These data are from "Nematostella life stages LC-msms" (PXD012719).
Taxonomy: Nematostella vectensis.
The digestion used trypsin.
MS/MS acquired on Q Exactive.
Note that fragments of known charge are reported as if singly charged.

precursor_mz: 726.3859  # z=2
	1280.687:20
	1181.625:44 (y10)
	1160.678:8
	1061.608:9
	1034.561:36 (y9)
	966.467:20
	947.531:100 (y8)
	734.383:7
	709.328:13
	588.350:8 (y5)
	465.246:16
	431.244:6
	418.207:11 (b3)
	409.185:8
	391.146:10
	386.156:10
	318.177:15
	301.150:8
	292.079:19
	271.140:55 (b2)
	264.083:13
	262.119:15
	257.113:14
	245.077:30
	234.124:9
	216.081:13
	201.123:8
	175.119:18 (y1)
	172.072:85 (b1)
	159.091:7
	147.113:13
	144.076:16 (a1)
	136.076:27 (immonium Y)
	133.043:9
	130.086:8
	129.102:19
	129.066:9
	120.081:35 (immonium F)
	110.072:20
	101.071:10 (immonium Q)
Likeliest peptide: (carb)-QVFSPYVSQVVR (strong, 90%)
Modifications: carbamylation on the N-terminus
Calculated mass: 1450.7569 Da
Mass error: +0.3 ppm
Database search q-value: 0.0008
Organism: Nematostella vectensis
Observed mass: 1450.757 Da
Order not fixed by the main ion series: P5-V7, S8-V11